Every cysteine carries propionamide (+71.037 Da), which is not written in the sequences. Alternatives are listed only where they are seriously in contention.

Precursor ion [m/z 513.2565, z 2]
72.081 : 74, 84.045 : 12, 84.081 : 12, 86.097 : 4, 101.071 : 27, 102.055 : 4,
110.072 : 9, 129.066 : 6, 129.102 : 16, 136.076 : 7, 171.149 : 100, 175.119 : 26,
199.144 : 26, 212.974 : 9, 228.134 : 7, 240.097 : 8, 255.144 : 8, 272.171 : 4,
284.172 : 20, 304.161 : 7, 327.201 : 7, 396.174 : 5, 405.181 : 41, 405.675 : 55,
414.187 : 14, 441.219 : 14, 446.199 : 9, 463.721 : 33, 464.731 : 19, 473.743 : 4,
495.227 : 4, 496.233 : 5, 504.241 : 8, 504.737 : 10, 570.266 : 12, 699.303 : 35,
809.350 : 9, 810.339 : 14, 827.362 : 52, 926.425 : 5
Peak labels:
175.119  y(1) +R
304.161  y(2) +E
441.219  y(3) +H
570.266  y(4) +E
699.303  y(5) +E
827.362  y(6) +Q
414.187  y(6)++
926.425  y(7) +V
463.721  y(7)++
199.144  b(2) +VV
327.201  b(3) +Q
809.350  y(6)-H2O
810.339  y(6)-NH3
405.181  y(6)-H2O++
405.675  y(6)-NH3++
171.149  a(2)
504.241  prec-H2O++
504.737  prec-NH3++
228.134  int. VQ
72.081  imm(V)
84.045  imm(E-H2O)
101.071  imm(Q)
102.055  imm(E)
110.072  imm(H)
Ranking:
1. VVQEEHER [secure]
Modified residues: none
Mass error: +4.6 ppm
Matched intensity: 81%
Backbone bonds with an ion: 7 of 7
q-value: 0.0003
Protein match: Ras GTPase-activating-like protein IQGAP1 (IQGAP1, A0A3Q1MIB0)
Measured neutral mass: 1024.498 Da
Residues the ladder does not order: none

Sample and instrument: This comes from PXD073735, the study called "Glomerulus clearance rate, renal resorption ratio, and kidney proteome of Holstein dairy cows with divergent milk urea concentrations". Sample origin: Bos taurus. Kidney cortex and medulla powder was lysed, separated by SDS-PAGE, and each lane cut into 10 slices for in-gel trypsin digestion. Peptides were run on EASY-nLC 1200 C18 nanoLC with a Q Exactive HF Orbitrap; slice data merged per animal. Digested with trypsin. The mass spectrometer used for acquisition was Q Exactive HF.